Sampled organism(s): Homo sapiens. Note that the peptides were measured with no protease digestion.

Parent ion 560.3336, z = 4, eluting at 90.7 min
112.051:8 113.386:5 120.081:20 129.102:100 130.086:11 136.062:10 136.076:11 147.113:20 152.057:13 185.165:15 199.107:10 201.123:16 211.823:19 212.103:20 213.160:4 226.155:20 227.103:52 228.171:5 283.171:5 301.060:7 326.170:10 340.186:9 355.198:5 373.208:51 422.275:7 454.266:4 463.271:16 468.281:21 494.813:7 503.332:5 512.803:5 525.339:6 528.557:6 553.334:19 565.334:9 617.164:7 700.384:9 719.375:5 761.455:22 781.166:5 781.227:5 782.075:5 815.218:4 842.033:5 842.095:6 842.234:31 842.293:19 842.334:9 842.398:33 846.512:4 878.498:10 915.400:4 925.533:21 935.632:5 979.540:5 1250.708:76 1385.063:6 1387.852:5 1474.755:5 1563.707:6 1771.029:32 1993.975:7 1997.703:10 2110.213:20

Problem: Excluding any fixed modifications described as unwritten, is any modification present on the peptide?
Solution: Modifications to report: none.

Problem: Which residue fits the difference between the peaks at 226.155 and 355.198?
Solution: They sit 129.043 apart, and that matches glutamate (E) (residue mass 129.043).

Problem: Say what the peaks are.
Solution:
129.102 → y1-H2O
1250.708 → y11
227.103 → int(PE)
373.208 → y3
1771.029 → y16
761.455 → b7
468.281 → b4
925.533 → y8
147.113 → y1
226.155 → b2
2110.213 → y19
553.334 → y5-H2O
463.271 → y8++
130.086 → y1-NH3
326.170 → int(VPE)
199.107 → int(PE-CO)
565.334 → b5
340.186 → int(PEL)
700.384 → y6
494.813 → b9++
422.275 → int(PPVK)
355.198 → b3
283.171 → b5++
512.803 → y9++
228.171 → int(VK)
454.266 → y4-H2O

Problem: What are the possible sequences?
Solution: KPELPPVKVPEVPKEVVPEK (0.99)

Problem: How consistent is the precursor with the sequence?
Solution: The expected m/z is 560.3332, making the error +0.8 ppm.

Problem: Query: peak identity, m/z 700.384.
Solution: m/z 700.384 is assigned as y6, that is, the last 6 residues (EVVPEK), charge 1+.